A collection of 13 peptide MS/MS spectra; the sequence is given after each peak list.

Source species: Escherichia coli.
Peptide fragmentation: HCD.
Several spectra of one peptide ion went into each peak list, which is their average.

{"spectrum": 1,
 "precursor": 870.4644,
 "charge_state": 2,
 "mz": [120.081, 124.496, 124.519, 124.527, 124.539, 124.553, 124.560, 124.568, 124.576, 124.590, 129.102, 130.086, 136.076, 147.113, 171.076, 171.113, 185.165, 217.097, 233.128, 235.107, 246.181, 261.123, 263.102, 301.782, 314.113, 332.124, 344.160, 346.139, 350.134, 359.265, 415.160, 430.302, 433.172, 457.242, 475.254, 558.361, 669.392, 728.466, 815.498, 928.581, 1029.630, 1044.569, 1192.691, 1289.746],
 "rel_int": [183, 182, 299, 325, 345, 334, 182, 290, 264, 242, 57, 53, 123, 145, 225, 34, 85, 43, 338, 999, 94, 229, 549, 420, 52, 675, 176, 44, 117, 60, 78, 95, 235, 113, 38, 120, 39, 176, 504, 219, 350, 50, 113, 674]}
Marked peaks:
147.113,y1 +K
246.181,y2 +V
359.265,y3 +L
430.302,y4 +A
558.361,y5 +Q
728.466,y7 +GI
815.498,y8 +S
928.581,y9 +I
1029.630,y10 +T
1192.691,y11 +Y
1289.746,y12 +P
263.102,b2 +DF
350.134,b3 +S
129.102,y1-H2O
130.086,y1-NH3
332.124,b3-H2O
433.172,b4-H2O
235.107,a2
171.113,int(GI)
233.128,int(PY-CO)
261.123,int(PY)
475.254,int(PYTI)
120.081,immonium F
136.076,immonium Y
Best candidate: DFSTPYTISGIQALVK (prob. 0.99)
Explained intensity: 62%

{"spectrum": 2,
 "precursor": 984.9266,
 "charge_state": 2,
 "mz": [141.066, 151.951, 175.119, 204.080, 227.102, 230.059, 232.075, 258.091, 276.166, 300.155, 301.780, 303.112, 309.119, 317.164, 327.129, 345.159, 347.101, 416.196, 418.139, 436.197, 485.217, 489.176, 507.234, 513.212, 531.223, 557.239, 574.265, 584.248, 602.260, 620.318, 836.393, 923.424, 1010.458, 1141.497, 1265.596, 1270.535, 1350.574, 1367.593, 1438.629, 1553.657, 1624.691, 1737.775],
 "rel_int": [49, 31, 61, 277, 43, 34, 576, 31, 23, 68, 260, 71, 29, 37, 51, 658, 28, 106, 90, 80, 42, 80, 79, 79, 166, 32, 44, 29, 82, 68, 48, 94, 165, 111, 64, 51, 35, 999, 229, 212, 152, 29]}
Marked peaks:
175.119,y1 +R
276.166,y2 +T
436.197,y3 +C(cam)
507.234,y4 +A
620.318,y5 +L
836.393,y7 +SE
923.424,y8 +S
1010.458,y9 +S
1141.497,y10 +M
1270.535,y11 +E
1367.593,y12 +P
1438.629,y13 +A
1553.657,y14 +D
1624.691,y15 +A
1737.775,y16 +L
232.075,b2 +C(cam)A
345.159,b3 +L
416.196,b4 +A
531.223,b5 +D
602.260,b6 +A
1350.574,y12-NH3
513.212,b5-H2O
584.248,b6-H2O
204.080,a2
317.164,a3
574.265,a6
227.102,int(PE)
300.155,int(LAD)
Best candidate: C(cam)ALADAPEMSSSELAC(cam)TR (prob. 0.99)
Explained intensity: 84%

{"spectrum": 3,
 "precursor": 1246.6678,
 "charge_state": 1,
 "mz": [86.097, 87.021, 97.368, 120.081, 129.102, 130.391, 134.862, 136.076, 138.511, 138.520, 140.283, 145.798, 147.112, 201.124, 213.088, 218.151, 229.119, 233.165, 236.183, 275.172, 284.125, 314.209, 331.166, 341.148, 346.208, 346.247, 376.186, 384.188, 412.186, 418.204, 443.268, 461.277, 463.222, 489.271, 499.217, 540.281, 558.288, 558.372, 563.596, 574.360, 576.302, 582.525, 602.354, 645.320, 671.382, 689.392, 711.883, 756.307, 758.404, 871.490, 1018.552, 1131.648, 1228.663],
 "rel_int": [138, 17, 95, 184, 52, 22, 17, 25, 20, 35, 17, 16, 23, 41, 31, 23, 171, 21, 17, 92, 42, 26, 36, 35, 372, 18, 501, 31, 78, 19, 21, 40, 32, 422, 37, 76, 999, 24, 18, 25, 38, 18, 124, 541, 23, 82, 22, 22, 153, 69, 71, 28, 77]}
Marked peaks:
147.112,y1 +K
218.151,y2 +A
275.172,y3 +G
346.208,y4 +A
558.288,y6 +PD
645.320,y7 +S
758.404,y8 +L
871.490,y9 +L
1018.552,y10 +F
1131.648,y11 +I
229.119,b2 +DI
376.186,b3 +F
489.271,b4 +L
602.354,b5 +L
689.392,b6 +S
129.102,y1-H2O
540.281,y6-H2O
671.382,b6-H2O
201.124,a2
461.277,a4
574.360,a5
1228.663,precursor-H2O
213.088,int(PD)
284.125,int(PDA)
314.209,int(LLS)
341.148,int(PDAG)
412.186,int(PDAGA)
86.097,immonium L/I
120.081,immonium F
Best candidate: DIFLLSPDAGAK (prob. 0.99)
Explained intensity: 88%

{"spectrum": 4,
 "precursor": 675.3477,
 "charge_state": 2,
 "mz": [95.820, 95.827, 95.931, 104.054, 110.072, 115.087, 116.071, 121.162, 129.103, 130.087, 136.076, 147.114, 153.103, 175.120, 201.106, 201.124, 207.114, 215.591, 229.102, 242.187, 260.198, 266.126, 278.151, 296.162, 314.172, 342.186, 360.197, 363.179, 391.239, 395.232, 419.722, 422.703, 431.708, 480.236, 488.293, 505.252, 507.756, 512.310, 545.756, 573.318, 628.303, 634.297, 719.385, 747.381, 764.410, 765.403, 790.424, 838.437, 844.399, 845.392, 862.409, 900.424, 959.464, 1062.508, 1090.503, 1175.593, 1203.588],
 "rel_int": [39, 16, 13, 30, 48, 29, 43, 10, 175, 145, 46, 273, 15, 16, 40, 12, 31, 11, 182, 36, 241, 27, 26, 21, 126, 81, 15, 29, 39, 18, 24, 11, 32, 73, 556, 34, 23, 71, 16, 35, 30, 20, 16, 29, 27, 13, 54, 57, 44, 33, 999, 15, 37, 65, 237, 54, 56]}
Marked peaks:
147.114,y1 +K
260.198,y2 +I
391.239,y3 +M
488.293,y4 +P
505.252,b4
634.297,b5 +E
747.381,b6 +L
862.409,b7 +D
431.708,b7²⁺
959.464,b8 +P
480.236,b8²⁺
1090.503,b9 +M
545.756,b9²⁺
1203.588,b10 +I
129.103,y1-H2O
130.087,y1-NH3
242.187,y2-H2O
844.399,b7-H2O
422.703,b7-H2O²⁺
207.114,a2
719.385,a6
1062.508,a9
1175.593,a10
201.106,int(PM-CO)
229.102,int(PM)
342.186,int(PMI)
104.054,immonium M
136.076,immonium Y
845.392,b7-H2O isotope
Best candidate: AYNRELDPMIK (prob. 0.99)
Explained intensity: 81%

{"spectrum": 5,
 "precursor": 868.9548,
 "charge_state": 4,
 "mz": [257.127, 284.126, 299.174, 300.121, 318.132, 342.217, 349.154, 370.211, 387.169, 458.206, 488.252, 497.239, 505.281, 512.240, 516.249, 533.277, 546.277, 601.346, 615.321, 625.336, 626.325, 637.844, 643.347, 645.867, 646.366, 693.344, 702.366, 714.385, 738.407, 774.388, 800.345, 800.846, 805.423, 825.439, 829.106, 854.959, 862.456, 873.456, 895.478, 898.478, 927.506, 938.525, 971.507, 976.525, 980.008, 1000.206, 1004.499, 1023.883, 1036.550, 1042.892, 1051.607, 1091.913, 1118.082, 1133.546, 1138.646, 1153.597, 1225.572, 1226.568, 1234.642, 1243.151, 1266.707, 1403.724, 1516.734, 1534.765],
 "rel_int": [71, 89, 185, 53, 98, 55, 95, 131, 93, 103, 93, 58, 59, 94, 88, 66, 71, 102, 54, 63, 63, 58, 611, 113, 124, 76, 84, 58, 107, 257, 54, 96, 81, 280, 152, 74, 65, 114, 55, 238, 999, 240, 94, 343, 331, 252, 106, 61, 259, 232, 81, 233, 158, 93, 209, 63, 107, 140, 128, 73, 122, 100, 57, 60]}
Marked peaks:
645.867,y11²⁺
1243.151,y23²⁺
829.106,y23³⁺
927.506,y26³⁺ +PVV
976.525,y27³⁺ +F
1000.206,y28³⁺ +A
1023.883,y29³⁺ +A
1042.892,y30³⁺ +G
1091.913,y31³⁺ +F
546.277,b6
693.344,b7 +F
1234.642,y23-NH3²⁺
387.169,b4-NH3
458.206,b5-NH3
971.507,b10-NH3
284.126,int(PGE)
646.366,y11²⁺ isotope
Best candidate: AQFGAAFPVVPGETGGRLNPSEIRDALTGELFR (prob. 0.90)
Explained intensity: 36%

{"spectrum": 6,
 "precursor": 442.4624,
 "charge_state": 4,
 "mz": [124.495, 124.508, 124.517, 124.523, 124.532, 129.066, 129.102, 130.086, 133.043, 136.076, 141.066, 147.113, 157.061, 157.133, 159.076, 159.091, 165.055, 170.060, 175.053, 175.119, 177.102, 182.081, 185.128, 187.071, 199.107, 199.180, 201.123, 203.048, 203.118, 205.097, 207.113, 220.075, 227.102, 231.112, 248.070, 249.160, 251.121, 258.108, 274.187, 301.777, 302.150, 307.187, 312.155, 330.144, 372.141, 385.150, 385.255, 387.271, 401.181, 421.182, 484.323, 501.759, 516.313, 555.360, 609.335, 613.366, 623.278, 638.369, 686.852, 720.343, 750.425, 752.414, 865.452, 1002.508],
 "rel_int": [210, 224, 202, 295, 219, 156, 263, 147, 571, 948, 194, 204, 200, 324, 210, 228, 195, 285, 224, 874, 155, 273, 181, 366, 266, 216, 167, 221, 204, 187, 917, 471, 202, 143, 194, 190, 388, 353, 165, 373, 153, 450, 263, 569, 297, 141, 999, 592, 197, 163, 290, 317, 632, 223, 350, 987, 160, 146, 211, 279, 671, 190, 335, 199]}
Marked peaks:
175.119,y1 +R
274.187,y2 +V
387.271,y3 +L
516.313,y4 +E
613.366,y5 +P
307.187,y5²⁺
750.425,y6 +H
865.452,y7 +D
1002.508,y8 +H
501.759,y8²⁺
686.852,y12²⁺
248.070,b2 +C(cam)S
133.043,a1
220.075,a2
258.108,int(GEA)
Best candidate: C(cam)SFGEAIHDHPELVR (prob. 0.99)
Explained intensity: 34%

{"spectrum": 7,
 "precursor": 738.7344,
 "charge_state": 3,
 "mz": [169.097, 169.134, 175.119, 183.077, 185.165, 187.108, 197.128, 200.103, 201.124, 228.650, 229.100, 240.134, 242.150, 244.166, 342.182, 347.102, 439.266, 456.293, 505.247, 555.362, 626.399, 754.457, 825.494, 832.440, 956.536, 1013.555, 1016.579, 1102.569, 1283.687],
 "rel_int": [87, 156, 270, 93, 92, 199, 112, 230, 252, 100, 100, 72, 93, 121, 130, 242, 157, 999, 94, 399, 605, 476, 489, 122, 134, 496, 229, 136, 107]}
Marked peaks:
175.119,y1 +R
456.293,y4 +PAL
228.650,y4²⁺
555.362,y5 +V
626.399,y6 +A
754.457,y7 +Q
825.494,y8 +A
956.536,y9 +M
1013.555,y10 +G
1283.687,y14
200.103,b2 +AQ
832.440,b7
1102.569,b11
439.266,y4-NH3
183.077,b2-NH3
169.097,int(PA)
169.134,int(VP-CO)
197.128,int(VP)
229.100,int(PM)
342.182,int(PML)
505.247,int(PMLY)
Best candidate: AQKPMLYVGGGVGMAQAVPALR (prob. 0.99)
Explained intensity: 81%

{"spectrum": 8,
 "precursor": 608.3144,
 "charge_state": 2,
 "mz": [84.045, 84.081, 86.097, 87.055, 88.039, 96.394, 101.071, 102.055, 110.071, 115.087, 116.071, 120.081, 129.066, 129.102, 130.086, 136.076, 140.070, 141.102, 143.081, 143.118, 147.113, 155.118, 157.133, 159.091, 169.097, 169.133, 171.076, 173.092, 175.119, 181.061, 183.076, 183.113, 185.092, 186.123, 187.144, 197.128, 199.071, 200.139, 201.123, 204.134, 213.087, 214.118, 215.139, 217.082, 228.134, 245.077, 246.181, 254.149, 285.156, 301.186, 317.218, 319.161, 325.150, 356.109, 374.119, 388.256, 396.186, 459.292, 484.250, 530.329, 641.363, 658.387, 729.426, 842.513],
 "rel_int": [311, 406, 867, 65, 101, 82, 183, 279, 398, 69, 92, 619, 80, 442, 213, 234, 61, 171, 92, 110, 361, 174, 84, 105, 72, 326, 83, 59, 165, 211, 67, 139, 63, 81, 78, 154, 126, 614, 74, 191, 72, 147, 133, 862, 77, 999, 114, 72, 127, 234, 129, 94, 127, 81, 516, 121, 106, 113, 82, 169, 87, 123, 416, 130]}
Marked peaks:
147.113,y1 +K
246.181,y2 +V
317.218,y3 +A
388.256,y4 +A
459.292,y5 +A
530.329,y6 +A
658.387,y7 +Q
729.426,y8 +A
842.513,y9 +I
245.077,b2 +DE
374.119,b3 +E
129.102,y1-H2O
130.086,y1-NH3
641.363,y7-NH3
356.109,b3-H2O
88.039,a1
217.082,a2
115.087,int(AA-CO)
143.081,int(AA)
214.118,int(AAA)
285.156,int(AAAA)
84.045,immonium E-H2O
84.081,immonium K-NH3
86.097,immonium L/I
101.071,immonium Q
102.055,immonium E
Best candidate: DEEIAQAAAAVK (prob. 0.99)
Explained intensity: 56%

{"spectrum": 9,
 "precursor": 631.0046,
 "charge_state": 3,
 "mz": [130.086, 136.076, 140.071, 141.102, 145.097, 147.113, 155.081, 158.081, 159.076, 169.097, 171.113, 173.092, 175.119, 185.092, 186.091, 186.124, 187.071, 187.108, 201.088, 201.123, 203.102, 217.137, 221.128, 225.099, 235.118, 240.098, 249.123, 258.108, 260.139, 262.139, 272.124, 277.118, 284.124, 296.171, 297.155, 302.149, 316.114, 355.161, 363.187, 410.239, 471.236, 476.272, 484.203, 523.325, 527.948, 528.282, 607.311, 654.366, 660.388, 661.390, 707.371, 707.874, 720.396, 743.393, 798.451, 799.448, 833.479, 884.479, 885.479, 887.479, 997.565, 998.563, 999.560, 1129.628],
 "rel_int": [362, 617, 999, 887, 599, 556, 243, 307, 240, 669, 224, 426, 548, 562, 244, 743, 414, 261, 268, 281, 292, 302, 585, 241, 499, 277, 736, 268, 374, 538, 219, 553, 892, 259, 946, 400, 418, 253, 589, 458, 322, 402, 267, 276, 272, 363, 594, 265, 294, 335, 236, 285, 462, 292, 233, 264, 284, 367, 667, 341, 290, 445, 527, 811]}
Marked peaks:
147.113,y1 +K
262.139,y2 +D
363.187,y3 +T
476.272,y4 +L
607.311,y5 +M
720.396,y6 +L
833.479,y7 +L
1129.628,y10 +PAQ
173.092,b2 +AT
130.086,y1-NH3
155.081,b2-H2O
302.149,b3-H2O
145.097,a2
297.155,int(PAQ)
410.239,int(PAQL)
523.325,int(PAQLL)
654.366,int(PAQLLM)
Best candidate: ATFEQGKPAQLLMLTDK (prob. 0.99)
Explained intensity: 30%

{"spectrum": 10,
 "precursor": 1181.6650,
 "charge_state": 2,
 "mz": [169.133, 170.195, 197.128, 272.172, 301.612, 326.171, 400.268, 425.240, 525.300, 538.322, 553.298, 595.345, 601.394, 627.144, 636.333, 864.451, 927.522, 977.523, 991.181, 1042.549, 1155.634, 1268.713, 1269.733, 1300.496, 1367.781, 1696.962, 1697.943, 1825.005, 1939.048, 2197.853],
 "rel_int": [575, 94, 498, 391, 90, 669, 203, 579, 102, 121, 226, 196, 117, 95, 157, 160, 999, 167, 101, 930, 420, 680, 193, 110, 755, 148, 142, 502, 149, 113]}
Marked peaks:
272.172,y2 +PR
400.268,y3 +K
927.522,y8
1042.549,y9 +N(deam)
1155.634,y10 +L
1268.713,y11 +I
1367.781,y12 +V
1696.962,y15 +DTI
1825.005,y17 +GA
326.171,b3 +DLP
425.240,b4 +V
538.322,b5 +L
595.345,b6 +G
864.451,b9-H2O
977.523,b10-H2O
169.133,int(PV-CO)
197.128,int(PV)
553.298,int(PVLGAD)
1269.733,y11 isotope
1697.943,y15 isotope
Best candidate: DLPVLGADTIVILN(deam)GEVLEKPR (prob. 0.99)
Explained intensity: 88%

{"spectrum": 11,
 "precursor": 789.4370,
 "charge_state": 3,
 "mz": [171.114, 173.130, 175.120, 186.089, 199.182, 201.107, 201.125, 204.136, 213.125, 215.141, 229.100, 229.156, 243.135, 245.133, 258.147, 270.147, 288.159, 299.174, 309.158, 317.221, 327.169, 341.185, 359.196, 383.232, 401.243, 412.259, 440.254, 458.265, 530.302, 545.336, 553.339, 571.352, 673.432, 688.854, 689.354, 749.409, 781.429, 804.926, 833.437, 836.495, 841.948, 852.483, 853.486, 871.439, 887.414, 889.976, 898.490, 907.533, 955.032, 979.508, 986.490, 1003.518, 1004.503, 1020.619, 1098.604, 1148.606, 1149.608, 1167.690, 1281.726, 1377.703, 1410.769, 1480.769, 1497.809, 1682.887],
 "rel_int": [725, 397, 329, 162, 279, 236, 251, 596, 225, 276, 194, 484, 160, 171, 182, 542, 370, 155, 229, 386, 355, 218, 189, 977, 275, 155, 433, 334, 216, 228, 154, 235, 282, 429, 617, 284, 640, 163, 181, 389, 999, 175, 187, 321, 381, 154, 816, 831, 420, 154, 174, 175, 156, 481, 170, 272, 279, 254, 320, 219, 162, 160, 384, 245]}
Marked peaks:
204.136,y2 +GK
317.221,y3 +L
545.336,y5 +DI
673.432,y6 +K
836.495,y7 +Y
907.533,y8 +A
1020.619,y9 +I
1167.690,y10 +F
1281.726,y11 +N
1410.769,y12 +E
1497.809,y13 +S
749.409,y13²⁺
1682.887,y15 +GQ
841.948,y15²⁺
898.490,y16²⁺ +L
955.032,y17²⁺ +I
1098.604,y20²⁺ +SSL
171.114,b2 +AV
258.147,b3 +S
458.265,b5 +SL
571.352,b6 +I
1480.769,y13-NH3
804.926,y14-NH3²⁺
833.437,y15-NH3²⁺
889.976,y16-NH3²⁺
327.169,b4-H2O
440.254,b5-H2O
553.339,b6-H2O
852.483,b9-NH3
173.130,int(SL-CO)
186.089,int(GQ)
201.125,int(SL)
270.147,int(SSL-H2O)
288.159,int(SSL)
299.174,int(LGQ)
401.243,int(SSLI)
412.259,int(ILGQ)
853.486,b9-NH3 isotope
Best candidate: AVSSLILGQSENFIAYKDILGK (prob. 0.99)
Explained intensity: 62%

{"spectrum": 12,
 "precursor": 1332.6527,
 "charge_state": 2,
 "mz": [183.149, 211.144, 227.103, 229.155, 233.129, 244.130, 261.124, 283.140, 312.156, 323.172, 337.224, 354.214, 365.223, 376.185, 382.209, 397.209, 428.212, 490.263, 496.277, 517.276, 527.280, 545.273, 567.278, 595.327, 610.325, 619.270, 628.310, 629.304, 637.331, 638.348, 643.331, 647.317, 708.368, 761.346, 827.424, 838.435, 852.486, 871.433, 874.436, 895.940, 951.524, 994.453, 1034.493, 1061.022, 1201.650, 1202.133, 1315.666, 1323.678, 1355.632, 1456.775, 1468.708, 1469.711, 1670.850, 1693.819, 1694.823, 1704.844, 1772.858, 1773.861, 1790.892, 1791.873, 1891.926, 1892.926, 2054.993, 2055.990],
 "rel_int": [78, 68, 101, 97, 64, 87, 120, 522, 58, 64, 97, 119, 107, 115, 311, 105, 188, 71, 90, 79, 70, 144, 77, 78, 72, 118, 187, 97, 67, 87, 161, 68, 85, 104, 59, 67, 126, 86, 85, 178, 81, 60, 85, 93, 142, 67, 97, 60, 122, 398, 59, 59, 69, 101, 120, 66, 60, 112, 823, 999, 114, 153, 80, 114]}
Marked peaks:
490.263,y4
637.331,y5 +F
708.368,y6 +A
871.433,y7 +Y
1034.493,y8 +Y
1355.632,y11 +GTY
1468.708,y12 +L
1693.819,y14 +PQ
1790.892,y15 +P
895.940,y15²⁺
1891.926,y16 +T
2054.993,y17 +Y
610.325,b6
874.436,b8 +YT
1772.858,y15-H2O
1773.861,y15-NH3
283.140,int(PGQ)
323.172,int(PPQ)
382.209,int(PGQV)
545.273,int(PGQVY)
1469.711,y12 isotope
1694.823,y14 isotope
1791.873,y15 isotope
1892.926,y16 isotope
2055.990,y17 isotope
Best candidate: DIPGQVYTPPQLGTYYYAFNTQK (prob. 0.99)
Explained intensity: 54%

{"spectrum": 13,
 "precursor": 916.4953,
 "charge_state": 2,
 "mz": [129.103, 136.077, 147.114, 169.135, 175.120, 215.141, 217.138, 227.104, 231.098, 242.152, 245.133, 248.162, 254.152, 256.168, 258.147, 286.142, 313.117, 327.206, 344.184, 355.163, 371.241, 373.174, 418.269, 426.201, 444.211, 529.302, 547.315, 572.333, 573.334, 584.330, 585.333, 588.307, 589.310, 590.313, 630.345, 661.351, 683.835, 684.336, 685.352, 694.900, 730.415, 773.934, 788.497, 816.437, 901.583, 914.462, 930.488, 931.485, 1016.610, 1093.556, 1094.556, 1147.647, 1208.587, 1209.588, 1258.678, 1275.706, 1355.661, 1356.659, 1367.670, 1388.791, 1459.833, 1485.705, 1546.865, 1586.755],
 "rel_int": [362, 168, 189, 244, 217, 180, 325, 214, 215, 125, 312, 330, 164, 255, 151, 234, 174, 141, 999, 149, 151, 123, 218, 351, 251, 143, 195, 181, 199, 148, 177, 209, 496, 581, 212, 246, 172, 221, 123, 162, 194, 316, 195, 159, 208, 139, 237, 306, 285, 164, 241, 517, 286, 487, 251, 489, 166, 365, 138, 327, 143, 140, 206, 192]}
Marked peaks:
147.114,y1 +K
248.162,y2 +T
418.269,y4 +GI
547.315,y5 +E
788.497,y7 +KI
901.583,y8 +I
1016.610,y9 +D
1147.647,y10 +M
1275.706,y11 +Q
1388.791,y12 +L
694.900,y12²⁺
1459.833,y13 +A
730.415,y13²⁺
1546.865,y14 +S
773.934,y14²⁺
286.142,b3 +DGI
373.174,b4 +S
444.211,b5 +A
685.352,b7 +LQ
129.103,y1-H2O
529.302,y5-H2O
1258.678,y11-NH3
355.163,b4-H2O
426.201,b5-H2O
258.147,a3
Best candidate: DGISALQMDIKIEGITK (prob. 0.99)
Explained intensity: 39%